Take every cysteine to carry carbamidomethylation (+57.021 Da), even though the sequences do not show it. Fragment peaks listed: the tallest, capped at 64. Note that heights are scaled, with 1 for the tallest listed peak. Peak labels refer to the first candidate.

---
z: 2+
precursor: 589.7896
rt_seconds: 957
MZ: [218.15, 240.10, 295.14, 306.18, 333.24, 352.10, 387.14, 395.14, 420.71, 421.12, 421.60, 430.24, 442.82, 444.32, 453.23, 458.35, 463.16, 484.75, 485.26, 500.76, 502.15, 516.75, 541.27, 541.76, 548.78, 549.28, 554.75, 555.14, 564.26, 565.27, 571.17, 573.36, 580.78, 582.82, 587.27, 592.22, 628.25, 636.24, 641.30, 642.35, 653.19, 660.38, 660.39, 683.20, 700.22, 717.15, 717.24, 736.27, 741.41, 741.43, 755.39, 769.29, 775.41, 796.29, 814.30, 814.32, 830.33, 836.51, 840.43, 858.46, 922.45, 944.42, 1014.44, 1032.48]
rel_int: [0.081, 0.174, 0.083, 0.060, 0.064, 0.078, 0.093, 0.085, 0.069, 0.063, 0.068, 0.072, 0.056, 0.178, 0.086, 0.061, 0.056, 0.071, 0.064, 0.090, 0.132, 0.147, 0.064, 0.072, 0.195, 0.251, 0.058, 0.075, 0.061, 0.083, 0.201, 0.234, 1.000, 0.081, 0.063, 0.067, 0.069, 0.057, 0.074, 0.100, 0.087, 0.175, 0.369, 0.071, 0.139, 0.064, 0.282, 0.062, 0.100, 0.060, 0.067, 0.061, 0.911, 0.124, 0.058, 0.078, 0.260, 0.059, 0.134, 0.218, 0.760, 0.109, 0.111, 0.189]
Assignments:
y2 +AK 218.15
y4 +LI 444.32
y5 +E 573.36
y6 +S 660.39
y7 +D 775.41
y8 +M[Oxidation] 922.45
b9 1032.48
y8-CH4SO 858.46
y9-H2O(2+) 516.75
b2-NH3 240.10
b3-NH3 387.14
b4-NH3 502.15
b6-H2O 717.24
b7-H2O 830.33
b8-NH3 944.42
b9-H2O 1014.44
precursor-H2O(2+) 580.78
Possible sequences: {"QQM[Oxidation]DSELIAK": 0.99}
Modified residues: oxidation on M3
Elemental formula: C48H83N13O19S
Protein's organism: Caulobacter vibrioides
Stretches of unproven order: none

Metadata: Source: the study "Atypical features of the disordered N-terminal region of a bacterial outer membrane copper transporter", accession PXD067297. The origin of the sample is Caulobacter vibrioides NA1000. Conditions of this sample: strain: NA1000; medium: PYE. Peptides were generated by digestion with trypsin. Acquisition was done on timsTOF Pro.